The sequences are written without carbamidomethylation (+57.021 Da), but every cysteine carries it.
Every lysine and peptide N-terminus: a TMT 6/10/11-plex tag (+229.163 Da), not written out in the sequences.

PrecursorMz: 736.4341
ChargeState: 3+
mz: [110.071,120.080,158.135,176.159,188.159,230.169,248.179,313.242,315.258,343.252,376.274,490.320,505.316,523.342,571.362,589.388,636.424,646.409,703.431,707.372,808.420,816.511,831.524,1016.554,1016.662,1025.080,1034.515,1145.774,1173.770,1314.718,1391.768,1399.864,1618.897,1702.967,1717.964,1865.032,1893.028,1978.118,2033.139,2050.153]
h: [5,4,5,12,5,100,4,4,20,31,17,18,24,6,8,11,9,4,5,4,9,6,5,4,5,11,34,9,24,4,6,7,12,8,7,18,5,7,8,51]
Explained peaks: 376.274 = y1 +K, 505.316 = y2 +E, 707.372 = y4 +SD, 808.420 = y5 +T, 1034.515 = y7 +PE, 1391.768 = y8 +K, 1618.897 = y11 +GGL, 1717.964 = y12 +V, 1865.032 = y13 +F, 343.252 = b1 +I, 490.320 = b2 +F, 589.388 = b3 +V, 646.409 = b4 +G, 703.431 = b5 +G, 816.511 = b6 +L, 1173.770 = b7 +K, 1399.864 = b9 +PE, 1702.967 = b12 +TSD, 315.258 = a1, 1145.774 = a7, 120.080 = imm F, 230.169 = intact tag
Rank 1: IFVGGLKPETSDEK 99%
Modifications: only the fixed ones
Molecular formula: C92[13C]12H170N19[15N]3O29
Monoisotopic mass: 2206.2818 Da
Share of listed intensity explained: 71%
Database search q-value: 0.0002
Measured neutral mass: 2206.280 Da
Residues whose order the peaks leave open: P8-E9, S11-D12

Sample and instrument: The sample comes from Nematostella vectensis. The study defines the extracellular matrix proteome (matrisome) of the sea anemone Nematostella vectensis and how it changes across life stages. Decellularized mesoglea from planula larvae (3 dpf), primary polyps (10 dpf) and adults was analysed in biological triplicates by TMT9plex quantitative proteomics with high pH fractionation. Sample conditions: material: decellularized mesoglea (extracellular matrix). For digestion, trypsin was used. The peptides were measured on Q Exactive.